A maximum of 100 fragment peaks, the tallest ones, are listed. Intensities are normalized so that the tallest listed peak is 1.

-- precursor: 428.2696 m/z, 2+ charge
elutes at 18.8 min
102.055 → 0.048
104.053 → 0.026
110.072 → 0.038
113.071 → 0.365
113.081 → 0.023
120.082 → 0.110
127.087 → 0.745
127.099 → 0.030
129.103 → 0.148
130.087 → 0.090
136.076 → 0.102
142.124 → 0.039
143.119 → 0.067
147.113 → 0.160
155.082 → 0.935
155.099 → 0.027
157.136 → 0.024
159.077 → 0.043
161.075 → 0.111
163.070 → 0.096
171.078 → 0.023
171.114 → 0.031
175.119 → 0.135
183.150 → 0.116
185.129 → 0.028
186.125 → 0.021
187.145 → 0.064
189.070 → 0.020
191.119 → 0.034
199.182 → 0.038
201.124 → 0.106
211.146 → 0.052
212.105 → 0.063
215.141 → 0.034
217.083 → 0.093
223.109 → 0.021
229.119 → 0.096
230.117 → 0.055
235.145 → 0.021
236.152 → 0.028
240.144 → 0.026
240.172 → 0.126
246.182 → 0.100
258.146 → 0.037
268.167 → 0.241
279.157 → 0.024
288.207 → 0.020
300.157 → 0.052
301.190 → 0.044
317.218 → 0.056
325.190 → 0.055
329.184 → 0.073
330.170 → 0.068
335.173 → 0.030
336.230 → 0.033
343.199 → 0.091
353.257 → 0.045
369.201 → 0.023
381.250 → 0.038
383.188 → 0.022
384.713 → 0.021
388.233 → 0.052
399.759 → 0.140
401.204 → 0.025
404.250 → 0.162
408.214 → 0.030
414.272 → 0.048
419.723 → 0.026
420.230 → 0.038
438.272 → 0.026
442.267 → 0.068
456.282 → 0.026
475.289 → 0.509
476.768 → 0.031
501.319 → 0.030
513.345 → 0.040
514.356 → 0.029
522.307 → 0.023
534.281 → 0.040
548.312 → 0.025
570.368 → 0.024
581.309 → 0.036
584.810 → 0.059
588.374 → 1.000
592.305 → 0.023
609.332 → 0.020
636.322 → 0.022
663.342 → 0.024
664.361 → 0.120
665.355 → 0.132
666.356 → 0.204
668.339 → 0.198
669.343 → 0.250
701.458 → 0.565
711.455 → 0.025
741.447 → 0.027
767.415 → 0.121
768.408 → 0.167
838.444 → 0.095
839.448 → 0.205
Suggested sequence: GPILASAVK (confidence 99%)
PTMs: none
Monoisotopic mass: 854.5226 Da
Mass error: +2.4 ppm
Bond coverage: 8 of 8
Observed mass: 854.525 Da
Residues whose order the peaks leave open: none
Interpreted peaks: 588.374 (y6+); 155.082 (b2+); 127.087 (a2+); 701.458 (y7+); 475.289 (y5+); 268.167 (b3+); 404.250 (y4+); 147.113 (y1+); 129.103 (y1-H2O+); 399.759 (y8++); 240.172 (a3+); 183.150 (int PI-CO); 246.182 (y2+); 343.199 (int LASA); 130.087 (y1-NH3+); 329.184 (int ASAV); 143.119 (int AV-CO); 212.105 (int ASA-H2O); 317.218 (y3+); 230.117 (int ASA); 211.146 (int PI); 353.257 (a4+); 159.077 (int AS); 381.250 (b4+); 258.146 (int SAV); 171.114 (int AV); 185.129 (int LA); 570.368 (y6-H2O+); 157.136 (int LA-CO)

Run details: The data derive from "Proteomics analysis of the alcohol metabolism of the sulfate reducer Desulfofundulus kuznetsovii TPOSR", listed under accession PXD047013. This sample is of Desulfofundulus sp. TPOSR origin. Recorded for this sample: strain: TPOSR (DSM 110707); genome: GCF_011393055.1; material: cells; treatment: lactate (20 mM) as electron donor; time: mid-exponential phase. Enzyme used for proteolysis: trypsin. Peptides were fragmented with HCD and the spectra were recorded on Orbitrap Exploris 480.